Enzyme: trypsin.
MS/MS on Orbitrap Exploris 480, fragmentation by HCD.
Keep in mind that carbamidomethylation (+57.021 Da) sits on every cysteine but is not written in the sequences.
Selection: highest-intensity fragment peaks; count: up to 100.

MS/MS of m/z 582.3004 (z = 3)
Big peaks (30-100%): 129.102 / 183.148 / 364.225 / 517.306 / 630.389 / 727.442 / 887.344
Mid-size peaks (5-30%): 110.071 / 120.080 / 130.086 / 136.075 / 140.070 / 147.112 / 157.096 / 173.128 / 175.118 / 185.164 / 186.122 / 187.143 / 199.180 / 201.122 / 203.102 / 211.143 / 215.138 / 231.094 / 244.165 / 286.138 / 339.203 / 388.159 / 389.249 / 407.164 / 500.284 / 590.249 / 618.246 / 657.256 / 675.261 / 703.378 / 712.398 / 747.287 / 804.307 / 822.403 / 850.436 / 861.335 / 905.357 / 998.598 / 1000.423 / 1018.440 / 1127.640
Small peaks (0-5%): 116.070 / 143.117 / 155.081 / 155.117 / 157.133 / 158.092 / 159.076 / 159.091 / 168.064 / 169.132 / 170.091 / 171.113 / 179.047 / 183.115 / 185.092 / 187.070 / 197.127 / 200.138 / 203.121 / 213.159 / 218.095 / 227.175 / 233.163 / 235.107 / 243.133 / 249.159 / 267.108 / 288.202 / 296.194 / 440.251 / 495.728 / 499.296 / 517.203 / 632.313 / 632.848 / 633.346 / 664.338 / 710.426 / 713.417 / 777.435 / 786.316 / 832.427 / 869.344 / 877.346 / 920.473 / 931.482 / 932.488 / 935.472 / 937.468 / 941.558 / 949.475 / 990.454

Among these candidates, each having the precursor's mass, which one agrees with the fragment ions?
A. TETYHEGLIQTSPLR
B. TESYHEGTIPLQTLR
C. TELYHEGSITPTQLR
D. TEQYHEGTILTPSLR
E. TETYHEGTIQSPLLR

B
Matching the b and y ions to the spectrum gives 3 for A, 16 for B, 4 for C, 3 for D and 4 for E.

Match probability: 99%
Matched peaks:
y1 +R 175.12
y2 +L 288.20
y3 +T 389.25
y4 +Q 517.31
y5 +L 630.39
y6 +P 727.44
y6++ 364.23
y8 +TI 941.56
y9 +G 998.60
y10 +E 1127.64
y11++ +H 632.85
b2 +TE 231.09
b5 +SYH 618.25
b6 +E 747.29
b7 +G 804.31
b8 +T 905.36
b9 +I 1018.44
y1-NH3 158.09
y3-H2O++ 186.12
y4-H2O 499.30
y4-NH3 500.28
b8-H2O 887.34
b9-H2O 1000.42
a2 203.10
a5 590.25
int. GT 159.08
int. IP-CO 183.15
int. EG 187.07
int. TI-CO 187.14
int. TI-H2O 197.13
int. IP 211.14
int. TI 215.14
int. HE 267.11
int. PLQ 339.20
int. SYH 388.16
int. PLQT 440.25
int. ESYH 517.20
imm(H) 110.07
imm(Y) 136.08
y11++ M+1 633.35